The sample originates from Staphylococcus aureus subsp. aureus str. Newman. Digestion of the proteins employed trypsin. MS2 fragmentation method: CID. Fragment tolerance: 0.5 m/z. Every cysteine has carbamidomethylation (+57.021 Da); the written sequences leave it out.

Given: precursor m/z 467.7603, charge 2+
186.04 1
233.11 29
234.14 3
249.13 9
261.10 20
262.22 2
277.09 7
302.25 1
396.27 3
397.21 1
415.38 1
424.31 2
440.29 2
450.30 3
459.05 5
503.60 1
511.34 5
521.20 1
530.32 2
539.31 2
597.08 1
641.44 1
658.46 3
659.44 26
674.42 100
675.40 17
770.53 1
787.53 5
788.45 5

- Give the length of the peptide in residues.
  Peptide length = 8 residues.

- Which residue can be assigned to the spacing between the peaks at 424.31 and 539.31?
  The residue matching the gap of 115.00 is aspartate (D), residue mass 115.03.

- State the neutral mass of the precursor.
  933.506 Da [(m/z − 1.00728) × 2].

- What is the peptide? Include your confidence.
  FLYDLGAK[Label:13C(6)15N(2)] (99%)

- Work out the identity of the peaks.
  674.42 = y6; 787.53 = y7; 261.10 = b2; 424.31 = b3; 539.31 = b4; 233.11 = a2; 675.40 = y6 13C

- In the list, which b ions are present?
  b2, b3 and b4.

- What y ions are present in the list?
  y6 and y7.

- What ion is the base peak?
  m/z 674.42 = y6; the last 6 residues (YDLGAK), charge 1+.

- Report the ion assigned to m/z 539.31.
  The ion at m/z 539.31 is b4, corresponding to the first 4 residues (FLYD), charge 1+.